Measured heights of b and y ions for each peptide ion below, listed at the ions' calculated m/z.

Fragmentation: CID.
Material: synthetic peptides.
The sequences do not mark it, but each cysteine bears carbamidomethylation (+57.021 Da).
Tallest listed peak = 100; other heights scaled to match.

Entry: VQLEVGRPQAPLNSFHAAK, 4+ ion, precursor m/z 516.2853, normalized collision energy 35
147.113 1 y1+
218.150 1 y2+
228.134 9 b2+
287.161 1 y5++
289.187 1 y3+
296.496 1 y8+++
328.847 1 y9+++
330.677 1 y6++
341.218 3 b3+
352.526 1 y10+++
387.698 1 y7++
391.730 1 b7++
395.212 1 y11+++
426.246 1 y4+
427.563 1 y12+++
440.256 1 b8++
444.240 1 y8++
470.261 1 b4+
479.597 1 y13+++
492.767 2 y9++
498.604 10 y14+++
504.285 1 b9++
528.285 1 y10++
531.627 8 y15+++
539.804 1 b10++
569.329 13 b5+
573.314 1 y5+
574.641 14 y16+++
588.330 1 b11++
591.985 1 b16+++
592.315 1 y11++
612.336 100 y17+++
615.664 1 b17+++
626.351 1 b6+
639.343 1 b18+++
640.841 2 y12++
644.872 1 b12++
655.022 3 y18+++
660.346 1 y6+
701.894 1 b13++
718.891 1 y13++
745.410 1 b14++
747.402 5 y14++
774.389 2 y7+
782.452 1 b7+
796.936 17 y15++
861.458 2 y16++
879.505 1 b8+
887.473 1 y8+
922.992 1 b17++
982.029 1 y18++
984.526 1 y9+
1007.563 1 b9+
1055.563 1 y10+
1078.600 1 b10+
1175.653 1 b11+

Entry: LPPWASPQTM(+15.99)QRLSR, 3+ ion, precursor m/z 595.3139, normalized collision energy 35
175.119 1 y1+
188.121 1 y3++
211.144 3 b2+
262.151 1 y2+
308.197 1 b3+
330.201 1 y5++
494.276 1 b4+
518.272 1 y8++
531.336 1 y4+
565.313 2 b5+
566.798 2 y9++
610.314 3 y10++
645.833 6 y11++
652.345 1 b6+
659.395 1 y5+
705.353 1 b12++
738.872 3 y12++
787.399 100 y13++
805.411 1 b14++
806.430 1 y6+
835.925 1 y14++
877.457 1 b8+
907.478 1 y7+
978.504 1 b9+
1035.536 1 y8+
1132.589 1 y9+
1219.621 1 y10+

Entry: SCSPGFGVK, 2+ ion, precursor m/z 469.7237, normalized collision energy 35
147.113 1 y1+
246.181 1 y2+
248.070 37 b2+
303.203 3 y3+
335.102 12 b3+
346.192 1 y7++
426.208 5 y8++
432.155 1 b4+
450.271 1 y4+
489.176 1 b5+
507.293 2 y5+
604.345 33 y6+
636.245 1 b6+
691.377 100 y7+
693.266 1 b7+
792.334 3 b8+
851.408 1 y8+

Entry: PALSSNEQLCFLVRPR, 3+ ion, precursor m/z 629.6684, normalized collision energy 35
264.174 1 y4++
272.172 1 y2+
282.181 3 b3+
369.213 3 b4+
394.250 1 y6++
428.273 1 y3+
456.245 1 b5+
474.266 2 y7++
527.341 1 y4+
530.808 2 y8++
570.288 1 b6+
594.837 4 y9++
640.425 1 y5+
659.358 3 y10++
699.331 2 b7+
716.380 8 y11++
759.896 22 y12++
787.494 1 y6+
803.412 60 y13++
808.417 2 b14++
827.389 1 b8+
859.954 100 y14++
895.473 37 y15++
940.473 1 b9+
947.524 1 y7+
1060.608 1 y8+
1100.504 1 b10+
1188.667 1 y9+
1247.573 1 b11+
1317.710 1 y10+
1360.657 1 b12+
1459.725 1 b13+

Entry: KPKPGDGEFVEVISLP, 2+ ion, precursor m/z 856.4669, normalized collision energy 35
316.187 1 y3+
354.250 1 b3+
405.211 1 b8++
429.271 1 y4+
451.303 1 b4+
478.745 1 b9++
508.324 1 b5+
528.280 1 b10++
528.339 1 y5+
592.801 1 b11++
623.351 1 b6+
642.335 2 b12++
657.382 1 y6+
680.373 1 b7+
698.877 8 b13++
742.393 12 b14++
756.450 1 y7+
792.419 1 y15++
798.935 100 b15++
809.415 1 b8+
903.519 1 y8+
956.484 1 b9+
1032.561 1 y9+
1055.552 1 b10+
1089.583 1 y10+
1184.595 1 b11+
1204.610 1 y11+
1261.631 1 y12+
1283.663 1 b12+
1358.684 1 y13+
1396.747 1 b13+
1483.779 1 b14+
1486.779 1 y14+
1596.863 1 b15+

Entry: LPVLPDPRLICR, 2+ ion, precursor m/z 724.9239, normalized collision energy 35
211.144 1 b2+
310.213 15 b3+
335.150 1 y2+
407.739 52 y6++
423.297 16 b4+
448.234 1 y3+
465.253 1 y7++
501.311 1 b9++
513.779 2 y8++
520.349 1 b5+
557.853 1 b10++
561.318 4 y4+
570.321 4 y9++
619.856 2 y10++
635.376 62 b6+
637.868 1 b11++
668.382 6 y11++
732.429 1 b7+
814.472 100 y6+
888.530 1 b8+
929.499 1 y7+
1001.614 1 b9+
1026.551 7 y8+
1114.698 1 b10+
1139.635 1 y9+
1238.704 1 y10+
1274.729 1 b11+
1335.757 1 y11+

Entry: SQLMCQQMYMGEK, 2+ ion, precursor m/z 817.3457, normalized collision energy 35
276.155 5 y2+
329.182 34 b3+
333.177 23 y3+
460.222 14 b4+
464.217 46 y4+
587.738 13 y9++
620.253 13 b5+
627.281 74 y5+
653.258 26 y10++
709.800 97 y11++
748.312 8 b6+
758.321 35 y6+
876.370 14 b7+
886.380 30 y7+
1007.411 36 b8+
1014.438 46 y8+
1170.474 32 b9+
1174.469 100 y9+
1301.515 29 b10+
1305.509 84 y10+
1358.536 10 b11+
1418.594 51 y11+
1487.579 23 b12+

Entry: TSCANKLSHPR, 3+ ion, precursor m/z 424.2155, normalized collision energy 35
175.119 4 y1+
189.087 9 b2+
205.119 1 y3++
248.635 2 y4++
272.172 11 y2+
305.177 2 y5++
349.118 2 b3+
369.224 4 y6++
388.192 5 b7++
409.231 15 y3+
420.155 1 b4+
461.764 26 y8++
496.263 11 y4+
500.237 5 b9++
541.780 100 y9++
548.764 4 b10++
585.296 24 y10++
609.347 4 y5+
662.293 1 b6+
737.442 1 y6+
775.377 1 b7+
851.485 1 y7+
862.409 1 b8+
922.522 1 y8+

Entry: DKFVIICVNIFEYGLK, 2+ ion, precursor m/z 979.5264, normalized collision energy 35
317.218 3 y3+
391.198 7 b3+
480.282 10 y4+
488.270 4 b8++
490.266 15 b4+
492.263 1 y8++
545.292 1 b9++
603.350 29 b5+
609.324 8 y5+
675.368 1 b11++
678.355 1 y11++
716.434 34 b6+
734.897 1 y12++
739.889 1 b12++
756.393 19 y6+
784.431 1 y13++
821.421 2 b13++
849.932 1 b14++
857.965 2 y14++
869.477 8 y7+
876.465 13 b7+
906.474 2 b15++
922.013 12 y15++
983.520 6 y8+
1082.588 24 y9+
1089.576 4 b9+
1202.660 9 b10+
1242.619 100 y10+
1349.729 6 b11+
1355.703 98 y11+
1468.787 61 y12+
1478.771 8 b12+
1567.855 18 y13+
1641.834 6 b13+
1698.856 2 b14+
1714.924 11 y14+
1811.940 3 b15+
1843.019 1 y15+

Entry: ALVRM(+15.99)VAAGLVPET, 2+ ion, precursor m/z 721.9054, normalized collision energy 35
249.108 1 y2+
284.197 1 b3+
346.161 46 y3+
379.223 1 b7++
414.742 1 b8++
440.298 1 b4+
443.252 1 b9++
445.229 7 y4+
499.794 5 b10++
549.329 7 b11++
558.313 1 y5+
580.311 1 y11++
587.333 1 b5+
597.855 1 b12++
615.335 2 y6+
629.845 1 y12++
662.376 3 b13++
686.372 4 y7+
686.387 4 y13++
686.402 4 b6+
757.409 4 y8+
757.439 4 b7+
828.476 5 b8+
856.477 1 y9+
885.497 1 b9+
998.582 12 b10+
1003.513 1 y10+
1097.650 100 b11+
1159.614 1 y11+
1194.703 1 b12+
1258.682 1 y12+